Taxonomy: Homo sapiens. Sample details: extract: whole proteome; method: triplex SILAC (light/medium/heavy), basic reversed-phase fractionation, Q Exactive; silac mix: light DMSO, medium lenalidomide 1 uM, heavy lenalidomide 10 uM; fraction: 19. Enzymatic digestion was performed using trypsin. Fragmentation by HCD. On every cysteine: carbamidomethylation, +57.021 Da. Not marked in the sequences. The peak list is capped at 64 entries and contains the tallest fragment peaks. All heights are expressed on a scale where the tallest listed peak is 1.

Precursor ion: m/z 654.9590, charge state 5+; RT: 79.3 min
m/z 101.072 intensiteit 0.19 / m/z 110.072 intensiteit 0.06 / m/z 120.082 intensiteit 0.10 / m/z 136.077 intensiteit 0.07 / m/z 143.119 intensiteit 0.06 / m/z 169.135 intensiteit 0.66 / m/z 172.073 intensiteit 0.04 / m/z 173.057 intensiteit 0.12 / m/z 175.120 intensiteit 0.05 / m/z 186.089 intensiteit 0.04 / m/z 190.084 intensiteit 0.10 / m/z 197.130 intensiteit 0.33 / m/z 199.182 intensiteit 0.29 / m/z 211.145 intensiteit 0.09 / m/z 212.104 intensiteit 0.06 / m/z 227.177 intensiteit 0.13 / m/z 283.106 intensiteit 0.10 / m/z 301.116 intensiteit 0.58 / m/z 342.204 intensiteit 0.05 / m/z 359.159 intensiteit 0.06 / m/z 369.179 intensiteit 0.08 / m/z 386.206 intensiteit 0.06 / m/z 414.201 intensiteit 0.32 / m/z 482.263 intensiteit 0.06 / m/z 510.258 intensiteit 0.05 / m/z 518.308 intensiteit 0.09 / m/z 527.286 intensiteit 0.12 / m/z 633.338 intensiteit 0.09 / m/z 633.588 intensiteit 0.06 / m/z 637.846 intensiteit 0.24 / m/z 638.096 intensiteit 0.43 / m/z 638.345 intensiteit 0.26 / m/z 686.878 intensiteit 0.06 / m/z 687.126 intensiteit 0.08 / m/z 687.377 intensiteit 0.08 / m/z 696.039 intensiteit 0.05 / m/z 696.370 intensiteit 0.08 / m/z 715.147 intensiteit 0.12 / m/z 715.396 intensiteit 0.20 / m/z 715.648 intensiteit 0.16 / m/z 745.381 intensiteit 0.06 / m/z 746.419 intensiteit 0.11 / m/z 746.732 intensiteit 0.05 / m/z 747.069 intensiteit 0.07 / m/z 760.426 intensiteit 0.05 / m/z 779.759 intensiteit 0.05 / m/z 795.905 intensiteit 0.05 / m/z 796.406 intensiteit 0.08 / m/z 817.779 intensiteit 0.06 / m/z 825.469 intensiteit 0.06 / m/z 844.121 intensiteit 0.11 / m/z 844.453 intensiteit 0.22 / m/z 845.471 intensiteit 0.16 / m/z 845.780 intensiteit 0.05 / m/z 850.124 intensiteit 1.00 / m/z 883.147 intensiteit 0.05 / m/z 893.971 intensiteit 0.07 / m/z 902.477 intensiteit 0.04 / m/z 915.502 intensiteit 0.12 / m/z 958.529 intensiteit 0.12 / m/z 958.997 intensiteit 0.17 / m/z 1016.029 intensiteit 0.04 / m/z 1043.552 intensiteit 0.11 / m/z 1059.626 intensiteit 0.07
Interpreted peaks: 101.072 = immonium Q; 110.072 = immonium H; 173.057 = b2; 175.120 = y1; 283.106 = b3-H2O; 301.116 = b3; 386.206 = a4; 414.201 = b4; 510.258 = b5-NH3; 518.308 = y4; 527.286 = b5; 633.338 = y5; 746.419 = y6; 746.732 = y20(3+); 747.069 = y20(3+) 13C; 779.759 = y21(3+); 817.779 = y22(3+); 850.124 = y23(3+); 883.147 = y24(3+); 915.502 = y25(3+); 1059.626 = y9
Call: DGQILPVPNVVVRDVACGANHTLVLDSQKR [0.99]
Backbone bonds with an ion: 14 of 29 | From protein: Protein RCC2 (RCC2, Q9P258) | Taxon: Homo sapiens | Residues whose order the peaks leave open: D1-G2, V11-H21, T22-V24, S27-K29